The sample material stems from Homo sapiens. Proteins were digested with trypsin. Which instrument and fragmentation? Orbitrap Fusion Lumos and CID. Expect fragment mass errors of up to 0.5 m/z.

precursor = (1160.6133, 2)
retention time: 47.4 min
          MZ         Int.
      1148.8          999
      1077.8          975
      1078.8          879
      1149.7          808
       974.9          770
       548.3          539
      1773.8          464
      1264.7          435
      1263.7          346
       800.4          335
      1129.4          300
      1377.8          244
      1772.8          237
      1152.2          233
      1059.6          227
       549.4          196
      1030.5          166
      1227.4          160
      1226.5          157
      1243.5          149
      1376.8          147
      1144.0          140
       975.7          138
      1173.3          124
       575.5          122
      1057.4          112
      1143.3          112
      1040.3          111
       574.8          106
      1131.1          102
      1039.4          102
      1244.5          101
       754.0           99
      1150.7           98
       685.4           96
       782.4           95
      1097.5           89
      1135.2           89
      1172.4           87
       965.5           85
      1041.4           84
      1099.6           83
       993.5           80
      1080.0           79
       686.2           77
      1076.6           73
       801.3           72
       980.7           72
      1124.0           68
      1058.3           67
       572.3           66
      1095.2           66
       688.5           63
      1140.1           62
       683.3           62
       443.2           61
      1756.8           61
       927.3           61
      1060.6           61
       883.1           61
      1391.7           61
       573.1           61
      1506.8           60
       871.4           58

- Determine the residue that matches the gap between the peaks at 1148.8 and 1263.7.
  The match is aspartate (D): gap 114.9, residue mass 115.0.

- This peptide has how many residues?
  A total of 15 residues.

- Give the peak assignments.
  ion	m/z
y2	548.3
y2 M+1	549.4
b6	686.2
b8-NH3	927.3
y12-H2O(2+)	965.5
y12(2+)	974.9
y3	980.7
b9-H2O or y13(2+)	1039.4
b9-NH3	1040.3
b9-NH3 M+1	1041.4
b9	1057.4
b9 M+1	1058.3
y4-H2O	1059.6
y4	1077.8
y5	1148.8
y5 M+1	1149.7
b10	1172.4
b11-NH3	1226.5
b11	1243.5
b11 M+1	1244.5
y6	1263.7
y7	1376.8
b13	1772.8

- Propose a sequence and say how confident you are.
  NEEPSEEEIDAPK(tmtpro)PK(tmtpro)
Assignment confidence: almost certain

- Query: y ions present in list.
  y2, y3, y4, y5, y6, y7 and y12.

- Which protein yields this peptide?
  Nucleolar RNA helicase 2 (DDX21, Q9NR30), residues 117 to 131.

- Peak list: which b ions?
  b6, b9, b10, b11 and b13.

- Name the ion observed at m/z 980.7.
  That peak, m/z 980.7, is y3: the last 3 residues (KPK), charge 1+.